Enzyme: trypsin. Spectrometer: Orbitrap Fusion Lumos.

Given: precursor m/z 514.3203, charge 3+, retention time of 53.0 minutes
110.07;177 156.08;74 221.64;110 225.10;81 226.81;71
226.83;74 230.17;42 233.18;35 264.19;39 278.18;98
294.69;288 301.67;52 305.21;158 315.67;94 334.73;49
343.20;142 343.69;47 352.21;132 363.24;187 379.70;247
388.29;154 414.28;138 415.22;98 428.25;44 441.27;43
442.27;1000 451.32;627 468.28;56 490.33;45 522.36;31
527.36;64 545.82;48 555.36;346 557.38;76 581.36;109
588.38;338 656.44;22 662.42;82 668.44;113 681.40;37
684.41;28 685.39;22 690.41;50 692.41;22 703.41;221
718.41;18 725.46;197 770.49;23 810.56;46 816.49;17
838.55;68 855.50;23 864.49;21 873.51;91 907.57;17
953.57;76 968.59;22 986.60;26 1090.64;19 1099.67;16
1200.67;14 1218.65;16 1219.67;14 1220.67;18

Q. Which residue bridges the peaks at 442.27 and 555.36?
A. Here the gap is 113.09, a match for leucine or isoleucine (L/I) with its residue mass of 113.08.

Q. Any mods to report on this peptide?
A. Affirmative: a TMTpro tag on the N-terminus and a TMTpro tag on K8.

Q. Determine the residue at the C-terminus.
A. That is lysine (K).

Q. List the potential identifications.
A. (tmtpro)-HILGLDHK(tmtpro) [almost certain]

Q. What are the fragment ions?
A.
451.32,y1
588.38,y2
294.69,y2^2
703.41,y3
352.21,y3^2
816.49,y4
873.51,y5
986.60,y6
442.27,b1
221.64,b1^2
555.36,b2
278.18,b2^2
668.44,b3
334.73,b3^2
725.46,b4
363.24,b4^2
838.55,b5
953.57,b6
1090.64,b7
545.82,b7^2
685.39,y3-H2O
343.20,y3-H2O^2
343.69,y3-NH3^2
855.50,y5-H2O
428.25,y5-H2O^2
968.59,y6-H2O
414.28,a1
527.36,a2
810.56,a5
110.07,imm H
305.21,cleaved tag

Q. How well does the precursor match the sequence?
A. Computed m/z 514.3200, giving +0.5 ppm error.